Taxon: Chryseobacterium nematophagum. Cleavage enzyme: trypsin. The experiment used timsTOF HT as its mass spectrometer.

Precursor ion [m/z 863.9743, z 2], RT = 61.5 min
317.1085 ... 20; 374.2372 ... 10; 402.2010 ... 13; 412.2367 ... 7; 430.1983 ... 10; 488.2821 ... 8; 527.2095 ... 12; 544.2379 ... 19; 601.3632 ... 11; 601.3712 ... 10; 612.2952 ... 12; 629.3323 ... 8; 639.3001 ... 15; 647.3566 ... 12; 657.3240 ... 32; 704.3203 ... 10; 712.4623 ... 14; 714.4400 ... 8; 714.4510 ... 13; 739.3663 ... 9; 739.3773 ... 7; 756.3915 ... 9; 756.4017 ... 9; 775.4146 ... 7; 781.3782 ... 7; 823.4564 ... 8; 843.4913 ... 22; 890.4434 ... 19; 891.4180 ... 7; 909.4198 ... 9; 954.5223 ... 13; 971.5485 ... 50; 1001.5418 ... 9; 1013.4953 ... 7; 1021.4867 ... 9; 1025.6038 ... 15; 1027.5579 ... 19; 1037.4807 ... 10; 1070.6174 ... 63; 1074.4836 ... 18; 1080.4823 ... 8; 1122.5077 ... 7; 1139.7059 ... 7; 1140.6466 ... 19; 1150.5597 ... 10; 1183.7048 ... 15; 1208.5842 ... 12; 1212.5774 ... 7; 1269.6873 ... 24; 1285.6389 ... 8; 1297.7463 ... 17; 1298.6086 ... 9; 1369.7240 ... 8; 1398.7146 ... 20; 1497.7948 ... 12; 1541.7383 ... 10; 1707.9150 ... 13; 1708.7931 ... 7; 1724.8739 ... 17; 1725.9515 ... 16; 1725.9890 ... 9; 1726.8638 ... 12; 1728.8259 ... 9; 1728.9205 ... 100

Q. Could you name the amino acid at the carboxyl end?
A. Lysine, symbol K.

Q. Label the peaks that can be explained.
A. [(374.24, "y4"), (488.28, "y5 +N"), (601.36, "y6 +L"), (714.45, "y7 +L"), (843.49, "y8 +E"), (971.55, "y9 +Q"), (1070.62, "y10 +V"), (1183.70, "y11 +I"), (1297.75, "y12 +N"), (317.11, "b3 +SND"), (430.20, "b4 +I"), (544.24, "b5 +N"), (657.32, "b6 +I"), (756.39, "b7 +V"), (1013.50, "b9 +QE"), (954.52, "y9-NH3"), (527.21, "b5-NH3"), (639.30, "b6-H2O"), (739.37, "b7-NH3"), (402.20, "a4")]

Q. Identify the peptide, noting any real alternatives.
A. SNDINIVQELLNAGVK
Confidence: 0.99
Other possibilities: n/a

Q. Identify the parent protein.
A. Uncharacterized protein (D1631_12275, A0A3M7TID2), residues 126 to 141; the same sequence is also encoded elsewhere (other genes: 1).

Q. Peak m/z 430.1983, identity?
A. m/z 430.1983: b4, the first 4 residues (SNDI), charge 1+.

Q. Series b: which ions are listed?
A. b3, b4, b5, b6, b7 and b9.

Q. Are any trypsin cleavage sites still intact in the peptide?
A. None.